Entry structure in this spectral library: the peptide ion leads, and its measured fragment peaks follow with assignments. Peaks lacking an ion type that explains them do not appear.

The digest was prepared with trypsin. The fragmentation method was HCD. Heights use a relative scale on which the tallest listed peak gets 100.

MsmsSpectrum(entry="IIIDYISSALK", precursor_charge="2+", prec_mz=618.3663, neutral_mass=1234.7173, mz=[199.181, 1009.560, 227.176, 896.475, 136.076, 505.302, 781.449, 392.184, 129.103, 147.113, 418.266, 229.119, 201.124, 130.087, 260.198, 279.100, 331.238, 1122.652, 246.109, 249.161, 479.216, 342.204, 228.099, 173.129, 359.194, 991.549, 277.156, 251.104, 183.114, 992.534], intensity=[100, 52, 40, 33, 26, 23, 19, 16, 15, 12, 10, 8, 8, 7, 7, 5, 5, 5, 5, 4, 4, 4, 3, 3, 3, 3, 3, 3, 3, 2], annotation=["a2", "y9", "b2", "y8", "imm Y", "y5", "y7", "internal-IDY", "y1-H2O", "y1", "y4", "internal-ID", "internal-IS", "y1-NH3", "y2", "internal-DY", "y3", "y10", "internal-SSA", "internal-YI-CO", "internal-DYIS", "internal-IID", "internal-SSA-H2O", "internal-IS-CO", "internal-ISSA", "y9-H2O", "internal-YI", "internal-DY-CO", "internal-IS-H2O", "y9-NH3"])
ID confidence: near certain, 99%

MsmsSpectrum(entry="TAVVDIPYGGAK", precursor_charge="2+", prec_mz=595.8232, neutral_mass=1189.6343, mz=[592.311, 173.093, 145.098, 129.103, 820.422, 919.491, 272.161, 136.076, 171.150, 705.396, 332.194, 147.113, 314.173, 1018.557, 130.087, 446.204, 143.119, 201.124, 199.144, 171.113, 244.166, 495.258, 155.082, 275.172, 375.168], intensity=[100, 95, 59, 44, 43, 37, 30, 29, 26, 26, 19, 17, 17, 12, 11, 11, 10, 10, 9, 8, 8, 7, 7, 6, 5], annotation=["y6", "b2", "a2", "y1-H2O", "y8", "y9", "b3", "imm Y", "internal-VV-CO", "y7", "y4", "y1", "internal-VVD", "y10", "y1-NH3", "internal-PYGGA", "internal-AV-CO", "y2-NH3", "internal-VV", "internal-AV", "a3", "y5", "b2-H2O", "y3", "internal-PYGG"])
ID confidence: near certain, 99%

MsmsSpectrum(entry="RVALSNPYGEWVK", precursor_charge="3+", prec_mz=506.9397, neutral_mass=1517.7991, mz=[120.081, 129.103, 641.375, 136.076, 147.113, 618.324, 159.093, 130.086, 781.388, 327.214, 527.331, 440.298, 509.322, 613.378, 878.441], intensity=[100, 56, 37, 36, 29, 22, 19, 18, 16, 15, 14, 13, 12, 11, 11], annotation=["b2-NH3²⁺", "y1-H2O", "b6", "imm Y", "y1", "y5", "imm W", "y1-NH3", "y6", "b3", "b5", "b4", "b5-H2O", "a6", "y7"])
ID confidence: near certain, 99%

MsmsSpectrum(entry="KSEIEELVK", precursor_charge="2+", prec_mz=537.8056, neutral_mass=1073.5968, mz=[129.103, 147.113, 946.513, 130.087, 829.435, 372.179, 716.340, 859.474, 246.183, 529.792, 617.351, 359.266, 529.295, 730.435, 801.437, 488.307, 471.247, 501.221, 459.207, 698.341], intensity=[100, 47, 39, 27, 16, 13, 12, 12, 10, 8, 7, 6, 6, 6, 5, 5, 4, 4, 4, 4], annotation=["y1-H2O", "y1", "y8", "y1-NH3", "b7", "internal-EIE", "b6", "y7", "y2", "precursor-NH3²⁺ iso1", "y5", "y3", "precursor-NH3²⁺", "y6", "a7", "y4", "internal-EELV", "internal-EIEE", "internal-SEIE", "b6-H2O"])
ID confidence: near certain, 99%